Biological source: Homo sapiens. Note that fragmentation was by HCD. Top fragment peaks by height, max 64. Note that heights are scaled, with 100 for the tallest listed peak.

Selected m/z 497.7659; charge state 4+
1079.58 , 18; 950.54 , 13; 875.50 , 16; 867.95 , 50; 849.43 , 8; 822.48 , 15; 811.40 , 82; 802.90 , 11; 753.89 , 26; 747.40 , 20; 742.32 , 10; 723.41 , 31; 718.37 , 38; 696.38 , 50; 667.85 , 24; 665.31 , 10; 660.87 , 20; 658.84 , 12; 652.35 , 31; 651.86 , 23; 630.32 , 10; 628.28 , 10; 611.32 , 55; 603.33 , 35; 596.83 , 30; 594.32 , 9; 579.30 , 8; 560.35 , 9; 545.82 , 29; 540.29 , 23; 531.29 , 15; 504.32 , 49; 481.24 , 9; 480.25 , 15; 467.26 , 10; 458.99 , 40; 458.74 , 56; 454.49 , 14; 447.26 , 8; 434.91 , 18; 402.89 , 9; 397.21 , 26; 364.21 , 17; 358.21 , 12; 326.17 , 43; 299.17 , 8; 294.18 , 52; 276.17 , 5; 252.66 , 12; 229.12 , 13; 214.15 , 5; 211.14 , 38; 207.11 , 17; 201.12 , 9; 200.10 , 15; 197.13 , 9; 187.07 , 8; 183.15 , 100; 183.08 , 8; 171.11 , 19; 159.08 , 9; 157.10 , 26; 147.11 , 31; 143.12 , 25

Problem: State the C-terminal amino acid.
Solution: K, that is, lysine.

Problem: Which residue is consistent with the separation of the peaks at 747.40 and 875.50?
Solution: Difference 128.10, in line with lysine (K) (residue mass 128.09).

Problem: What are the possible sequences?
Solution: GVPLDATEDSKKNEPIFK
P(correct): 0.99

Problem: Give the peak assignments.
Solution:
147.11 → y1
157.10 → b2
159.08 → internal DA-CO
183.15 → internal PL-CO
187.07 → internal DA
197.13 → internal VP
201.12 → internal LD-CO
211.14 → internal PL
229.12 → internal LD
252.66 → y4++
276.17 → y2-H2O
294.18 → y2
326.17 → internal PLD
358.21 → internal PIF
364.21 → y9+++
397.21 → internal PLDA
458.74 → y16++++
458.99 → y16++++ isotope
504.32 → y4
545.82 → y9++
594.32 → y10-H2O++
603.33 → y10++
611.32 → y16+++
658.84 → y11-H2O++
667.85 → y11++
718.37 → y12++
747.40 → y6
753.89 → y13++
802.90 → y14-NH3++
811.40 → y14++
867.95 → y15++
875.50 → y7